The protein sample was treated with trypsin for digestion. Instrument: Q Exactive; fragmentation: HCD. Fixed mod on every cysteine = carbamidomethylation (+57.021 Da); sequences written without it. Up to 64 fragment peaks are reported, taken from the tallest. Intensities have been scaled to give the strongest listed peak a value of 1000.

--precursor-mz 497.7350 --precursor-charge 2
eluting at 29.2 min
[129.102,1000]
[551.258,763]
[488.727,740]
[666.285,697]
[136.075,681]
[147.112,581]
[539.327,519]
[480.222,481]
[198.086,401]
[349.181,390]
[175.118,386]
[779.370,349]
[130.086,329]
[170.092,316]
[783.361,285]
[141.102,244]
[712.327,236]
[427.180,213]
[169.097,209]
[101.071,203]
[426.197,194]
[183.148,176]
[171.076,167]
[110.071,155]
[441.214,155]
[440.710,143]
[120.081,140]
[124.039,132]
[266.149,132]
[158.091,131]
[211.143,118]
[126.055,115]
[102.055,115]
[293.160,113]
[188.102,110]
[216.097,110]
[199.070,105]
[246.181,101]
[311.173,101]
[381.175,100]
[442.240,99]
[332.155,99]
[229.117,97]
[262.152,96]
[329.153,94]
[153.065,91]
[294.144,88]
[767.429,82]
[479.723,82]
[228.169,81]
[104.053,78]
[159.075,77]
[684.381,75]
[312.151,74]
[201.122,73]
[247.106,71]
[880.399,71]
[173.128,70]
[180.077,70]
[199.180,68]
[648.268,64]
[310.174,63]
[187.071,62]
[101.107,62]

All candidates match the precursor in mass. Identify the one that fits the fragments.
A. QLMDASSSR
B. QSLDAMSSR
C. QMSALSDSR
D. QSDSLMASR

Candidate B. Compare the matched b and y ions: 3 for A, 8 for B, 2 for C and 4 for D.

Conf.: confident
Annotation: a_1 = 101.071 | imm M = 104.053 | y_1-NH3 = 158.091 | internal-DA-CO = 159.075 | internal-SL-CO = 173.128 | y_1 = 175.118 | internal-DA = 187.071 | a_2 = 188.102 | b_2-H2O = 198.086 | b_2-NH3 = 199.070 | internal-SL = 201.122 | b_2 = 216.097 | internal-LD = 229.117 | y_2 = 262.152 | b_3-H2O = 311.173 | b_3-NH3 = 312.151 | y_3-NH3 = 332.155 | y_3 = 349.181 | b_4-H2O = 426.197 | b_4-NH3 = 427.180 | y_4 = 480.222 | prec-H2O++ = 488.727 | y_5 = 551.258 | y_6-H2O = 648.268 | y_6 = 666.285 | y_7 = 779.370